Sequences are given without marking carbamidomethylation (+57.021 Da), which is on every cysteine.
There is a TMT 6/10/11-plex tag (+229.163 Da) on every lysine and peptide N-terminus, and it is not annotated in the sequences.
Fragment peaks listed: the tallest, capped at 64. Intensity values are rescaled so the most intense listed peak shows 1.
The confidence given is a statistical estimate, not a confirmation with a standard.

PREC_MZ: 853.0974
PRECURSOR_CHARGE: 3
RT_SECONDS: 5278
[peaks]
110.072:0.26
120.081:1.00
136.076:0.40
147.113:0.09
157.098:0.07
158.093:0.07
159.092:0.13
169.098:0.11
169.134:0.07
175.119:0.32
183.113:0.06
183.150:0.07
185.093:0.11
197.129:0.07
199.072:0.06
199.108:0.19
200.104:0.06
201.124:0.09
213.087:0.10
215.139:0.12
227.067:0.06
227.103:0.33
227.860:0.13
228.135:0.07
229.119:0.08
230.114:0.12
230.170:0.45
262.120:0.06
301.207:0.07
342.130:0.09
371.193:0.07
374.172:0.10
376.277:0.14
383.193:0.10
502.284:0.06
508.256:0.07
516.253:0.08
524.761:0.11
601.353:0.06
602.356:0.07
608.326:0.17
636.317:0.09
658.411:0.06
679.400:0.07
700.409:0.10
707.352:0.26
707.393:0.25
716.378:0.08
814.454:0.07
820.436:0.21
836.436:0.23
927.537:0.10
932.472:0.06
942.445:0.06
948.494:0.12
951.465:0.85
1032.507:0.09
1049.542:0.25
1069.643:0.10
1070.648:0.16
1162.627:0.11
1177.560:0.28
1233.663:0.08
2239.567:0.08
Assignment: ASYGVEDPEFAITQLAQTTMR (confidence 0.99)
Monoisotopic mass: 2556.2733 Da | Explained intensity: 72% | Backbone bonds with an ion: 15 of 20 | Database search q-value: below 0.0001 | Protein match: SD03319p (Stoml2, Q8T3K9) | Protein's organism: Drosophila melanogaster | Precursor neutral mass: 2556.270 Da
Fragment assignments: {"y1": 175.119, "y4": 508.256, "y5": 636.317, "y6": 707.352, "y7": 820.436, "y8": 948.494, "y9": 1049.542, "y10": 1162.627, "y11": 1233.663, "b1": 301.207, "b4": 608.326, "b5": 707.393, "b6": 836.436, "b7": 951.465, "b9": 1177.560, "y1-NH3": 158.093, "y9-NH3": 1032.507, "a5": 679.400, "internal GV": 157.098, "internal DP-CO": 185.093, "internal IT-H2O": 197.129, "internal PE-CO": 199.108, "internal AQ": 200.104, "internal VE-CO": 201.124, "internal DP": 213.087, "internal IT": 215.139, "internal PE": 227.103, "internal VE": 229.119, "internal TQ": 230.114, "internal EDP": 342.130, "internal PEF": 374.172, "immonium F": 120.081, "immonium Y": 136.076, "cleaved tag": 230.170}

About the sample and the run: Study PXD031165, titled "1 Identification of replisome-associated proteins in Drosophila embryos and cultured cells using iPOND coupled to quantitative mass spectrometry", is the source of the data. Species: Drosophila melanogaster. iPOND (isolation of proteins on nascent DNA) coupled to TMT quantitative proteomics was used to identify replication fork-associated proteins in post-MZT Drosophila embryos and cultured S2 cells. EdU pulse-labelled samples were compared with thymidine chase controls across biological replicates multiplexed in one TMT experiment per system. Sample details: extract: iPOND streptavidin pull-down of EdU-labelled nascent chromatin; multiplexed conditions: EdU pulse and thymidine chase replicates. Digestion of the proteins employed trypsin. The data were collected using HCD fragmentation.